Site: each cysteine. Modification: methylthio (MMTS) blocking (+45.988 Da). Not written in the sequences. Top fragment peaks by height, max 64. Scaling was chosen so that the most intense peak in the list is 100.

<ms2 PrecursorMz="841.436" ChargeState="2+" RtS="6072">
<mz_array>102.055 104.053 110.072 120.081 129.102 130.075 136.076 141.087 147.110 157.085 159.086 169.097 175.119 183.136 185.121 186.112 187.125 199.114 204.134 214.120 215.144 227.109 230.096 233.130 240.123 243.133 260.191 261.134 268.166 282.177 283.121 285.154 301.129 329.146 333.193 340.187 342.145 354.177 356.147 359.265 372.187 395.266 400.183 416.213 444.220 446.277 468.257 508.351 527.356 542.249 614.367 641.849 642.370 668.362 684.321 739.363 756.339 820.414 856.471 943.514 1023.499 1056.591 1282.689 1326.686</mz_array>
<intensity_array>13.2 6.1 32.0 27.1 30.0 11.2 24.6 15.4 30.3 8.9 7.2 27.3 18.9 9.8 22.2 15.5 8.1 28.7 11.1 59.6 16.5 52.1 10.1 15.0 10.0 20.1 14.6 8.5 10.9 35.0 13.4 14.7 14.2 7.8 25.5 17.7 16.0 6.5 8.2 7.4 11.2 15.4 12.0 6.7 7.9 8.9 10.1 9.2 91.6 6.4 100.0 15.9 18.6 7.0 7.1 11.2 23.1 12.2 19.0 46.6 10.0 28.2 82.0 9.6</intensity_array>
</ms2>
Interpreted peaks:
147.110 → y1
359.265 → y3
527.356 → y5
856.471 → y8
943.514 → y9
1056.591 → y10
1282.689 → y12
641.849 → y12++
214.120 → b3
285.154 → b4
400.183 → b5
739.363 → b8
129.102 → y1-H2O
372.187 → a5
268.166 → internal PAV
340.187 → internal PEL
542.249 → internal PELSD
102.055 → imm(E)
Likeliest peptide: GGVADPELSDVDPAVLK [very strong, 99%]
Modified residues: none; Theoretical neutral mass: 1680.8570 Da; Share of listed intensity explained: 39%; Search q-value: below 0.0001; Order not fixed by the main ion series: G1-V3, P6-E7, D10-D12, P13-A14, V15-L16

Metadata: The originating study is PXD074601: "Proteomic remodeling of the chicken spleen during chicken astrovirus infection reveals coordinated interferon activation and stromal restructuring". The sample comes from Gallus gallus. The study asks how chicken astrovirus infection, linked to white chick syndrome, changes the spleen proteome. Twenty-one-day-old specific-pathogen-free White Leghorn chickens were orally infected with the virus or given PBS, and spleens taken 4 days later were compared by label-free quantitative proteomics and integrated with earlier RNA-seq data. The enzyme used for digestion was trypsin. Source instrument: Q Exactive.